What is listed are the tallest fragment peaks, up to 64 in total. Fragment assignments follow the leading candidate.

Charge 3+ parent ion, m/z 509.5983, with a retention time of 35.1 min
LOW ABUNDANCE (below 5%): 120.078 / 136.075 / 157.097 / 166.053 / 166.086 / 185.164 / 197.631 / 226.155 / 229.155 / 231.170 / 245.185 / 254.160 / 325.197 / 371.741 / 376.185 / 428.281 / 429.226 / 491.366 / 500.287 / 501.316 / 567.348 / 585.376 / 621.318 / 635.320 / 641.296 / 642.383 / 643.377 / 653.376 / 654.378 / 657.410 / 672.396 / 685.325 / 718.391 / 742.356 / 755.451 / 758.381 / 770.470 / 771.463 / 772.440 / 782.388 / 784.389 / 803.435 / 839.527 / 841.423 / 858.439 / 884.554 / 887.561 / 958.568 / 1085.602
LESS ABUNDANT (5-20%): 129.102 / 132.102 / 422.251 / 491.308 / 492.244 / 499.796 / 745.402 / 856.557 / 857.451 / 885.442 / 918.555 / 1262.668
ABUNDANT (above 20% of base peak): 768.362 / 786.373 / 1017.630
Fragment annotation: y1 +M[Oxidation] = 166.053 | y5 = 635.320 | y6 +F = 782.388 | b3 +APR = 325.197 | b4 +P = 422.251 | b7 +PPE = 745.402 | b11 = 1262.668 | y6-CH4SO = 718.391
Candidates, best first:
* APRPPPEFVRDVM[Oxidation] (good, 90%)
Modifications: oxidation on M13; Chemical formula: C68H107N19O19S; Taxon: Homo sapiens

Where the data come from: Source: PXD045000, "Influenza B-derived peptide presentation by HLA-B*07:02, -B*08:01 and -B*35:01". Sample species: Homo sapiens. Sample conditions: strain: C1R.B*07:02; material: B-lymphoblastoid cells; genotype: transfected with HLA-B*07:02; treatment: uninfected; extract: HLA class I peptides immunopurified with W6/32 antibody; fraction: pool 1. The peptides were measured without protease digestion. MS/MS acquired on Q Exactive.